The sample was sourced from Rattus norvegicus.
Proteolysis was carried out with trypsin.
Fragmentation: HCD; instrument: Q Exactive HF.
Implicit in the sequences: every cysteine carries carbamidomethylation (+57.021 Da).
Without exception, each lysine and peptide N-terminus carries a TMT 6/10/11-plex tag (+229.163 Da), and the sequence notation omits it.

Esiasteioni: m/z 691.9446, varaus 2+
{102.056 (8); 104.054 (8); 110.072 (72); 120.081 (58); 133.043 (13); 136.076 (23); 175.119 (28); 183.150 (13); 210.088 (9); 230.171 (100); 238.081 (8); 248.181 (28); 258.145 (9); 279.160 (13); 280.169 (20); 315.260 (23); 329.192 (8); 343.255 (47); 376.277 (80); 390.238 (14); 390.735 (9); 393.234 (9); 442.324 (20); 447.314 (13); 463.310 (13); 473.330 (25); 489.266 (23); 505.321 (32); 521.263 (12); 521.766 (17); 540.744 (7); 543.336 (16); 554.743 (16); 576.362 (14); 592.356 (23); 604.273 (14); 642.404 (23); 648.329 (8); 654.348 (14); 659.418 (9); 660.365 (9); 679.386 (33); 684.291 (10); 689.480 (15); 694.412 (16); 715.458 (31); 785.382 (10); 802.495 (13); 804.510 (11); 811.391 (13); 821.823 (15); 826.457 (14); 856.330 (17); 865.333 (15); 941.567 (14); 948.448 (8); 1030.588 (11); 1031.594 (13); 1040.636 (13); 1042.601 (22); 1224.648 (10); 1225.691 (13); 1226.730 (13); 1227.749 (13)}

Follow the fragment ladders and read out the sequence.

The precursor is at m/z 691.9446, its charge is 2+, and its neutral mass is 1381.875 Da.

y series, C-terminal residue first, counted from water plus a proton (19.018):
y1 376.277: +357.259 = K(+229.16)
y2 463.310: +87.033 = S
y4 689.480: +226.170 = possibly L/I + L/I
y5 804.510: +115.030 = D
y6 941.567: +137.057 = H
y7 1040.636: +99.069 = V
From the final y ion to the whole peptide (MH+): 342.25 = L/I with the terminal +229.16

The b series is read from the N-terminus and starts from a proton (1.007):
b1 343.255: +342.248 = L/I with the terminal +229.16
b2 442.324: +99.069 = V
b4 694.412: +252.088 = a gap, perhaps D + H

That gives LVHD<226.170>SK; these steps do not settle the rest. Leu and Ile weigh the same, so both are written L.

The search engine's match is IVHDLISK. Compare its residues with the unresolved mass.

Gap 226.170 -> LI (226.168)
The whole peptide comes to 1381.870 Da, against 1381.875 measured.

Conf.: very high, 99%
Fragment assignments:
Imm-H: 110.07
tag ion: 230.17
a(1): 315.26
b(1): 343.26
y(1): 376.28
b(2): 442.32
y(2): 463.31
y(4): 689.48
b(4): 694.41
y(5): 804.51
y(6): 941.57
y(7): 1040.64
Apparently also in the isolation window: ETGMYHCVCCDSPLFSSEK, charge 4, m/z 692.07; its peaks: y(2) 505.32, y(3) 592.36, b(4) 648.33, y(4) 679.39, b(5) 811.39, y(5) 826.46, b(6) 948.45